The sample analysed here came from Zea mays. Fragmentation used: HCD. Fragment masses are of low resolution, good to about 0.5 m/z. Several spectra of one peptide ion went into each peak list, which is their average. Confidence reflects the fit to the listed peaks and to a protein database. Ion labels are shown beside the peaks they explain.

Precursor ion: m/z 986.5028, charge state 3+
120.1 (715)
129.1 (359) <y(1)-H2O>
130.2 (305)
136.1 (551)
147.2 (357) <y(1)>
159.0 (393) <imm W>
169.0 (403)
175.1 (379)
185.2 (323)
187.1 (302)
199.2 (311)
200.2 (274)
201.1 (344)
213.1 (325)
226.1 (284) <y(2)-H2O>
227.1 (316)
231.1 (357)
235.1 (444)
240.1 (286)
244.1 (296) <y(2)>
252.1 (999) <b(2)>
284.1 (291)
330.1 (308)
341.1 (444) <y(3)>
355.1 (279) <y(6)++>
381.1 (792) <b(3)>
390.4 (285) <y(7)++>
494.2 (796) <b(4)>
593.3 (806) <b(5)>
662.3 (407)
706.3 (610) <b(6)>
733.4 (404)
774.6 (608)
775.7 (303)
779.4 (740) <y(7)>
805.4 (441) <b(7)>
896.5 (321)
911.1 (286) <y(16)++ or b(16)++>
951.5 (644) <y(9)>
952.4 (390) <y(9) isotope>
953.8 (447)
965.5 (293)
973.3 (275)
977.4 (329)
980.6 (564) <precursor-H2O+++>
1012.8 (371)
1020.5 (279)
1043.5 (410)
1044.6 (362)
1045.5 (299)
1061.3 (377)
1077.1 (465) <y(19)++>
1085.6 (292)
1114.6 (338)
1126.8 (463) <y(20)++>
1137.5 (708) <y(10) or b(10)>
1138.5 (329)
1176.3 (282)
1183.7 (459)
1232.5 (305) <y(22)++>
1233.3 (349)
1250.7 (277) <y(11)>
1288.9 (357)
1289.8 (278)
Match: NHELVLVQGM[+15.9949]NLVDEIWGDARPNPPK - 0.99
Formula: C130H205N37O40S | Matched intensity: 45% | Backbone bonds with an ion: 13 of 25